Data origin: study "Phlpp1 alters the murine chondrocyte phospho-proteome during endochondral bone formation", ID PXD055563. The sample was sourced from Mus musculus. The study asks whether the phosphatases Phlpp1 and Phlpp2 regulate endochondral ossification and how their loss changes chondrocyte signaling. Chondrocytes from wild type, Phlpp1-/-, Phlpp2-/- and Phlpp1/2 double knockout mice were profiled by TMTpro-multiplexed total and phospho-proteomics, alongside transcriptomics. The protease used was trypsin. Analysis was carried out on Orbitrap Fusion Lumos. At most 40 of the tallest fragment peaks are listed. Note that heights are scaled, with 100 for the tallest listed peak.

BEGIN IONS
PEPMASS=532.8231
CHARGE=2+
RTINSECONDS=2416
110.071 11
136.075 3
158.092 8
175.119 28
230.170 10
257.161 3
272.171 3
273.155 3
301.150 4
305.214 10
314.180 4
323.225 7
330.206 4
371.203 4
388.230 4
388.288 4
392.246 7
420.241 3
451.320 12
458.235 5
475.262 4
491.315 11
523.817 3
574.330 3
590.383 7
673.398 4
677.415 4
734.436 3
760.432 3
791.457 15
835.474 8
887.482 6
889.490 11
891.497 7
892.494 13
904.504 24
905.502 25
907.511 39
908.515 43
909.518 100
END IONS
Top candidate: [+304.2071]-SVVSGGVR (prob. 99%)
Modifications: a TMTpro tag on the N-terminus
Elemental formula: C39[13C]7H82N12[15N]2O14
Cleavages seen: 7 of 7
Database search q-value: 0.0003
Protein match: Nucleolar protein 11 (Nol11, Q8BJW5)
Position in protein: 253-260
Residues the ladder does not order: none
Peak assignments: y1-NH3 (158.092); y1 (175.119); y2-NH3 (257.161); int. VSGG (301.150); tag ion (305.214); y3-NH3 (314.180); y4-NH3 (371.203); y4 (388.230); b1 (392.246); y5-NH3 (458.235); y5 (475.262); b2 (491.315); precursor-H2O(2+) (523.817); y6 (574.330); b3 (590.383); y7 (673.398); b4 (677.415); b5 (734.436); b6 (791.457)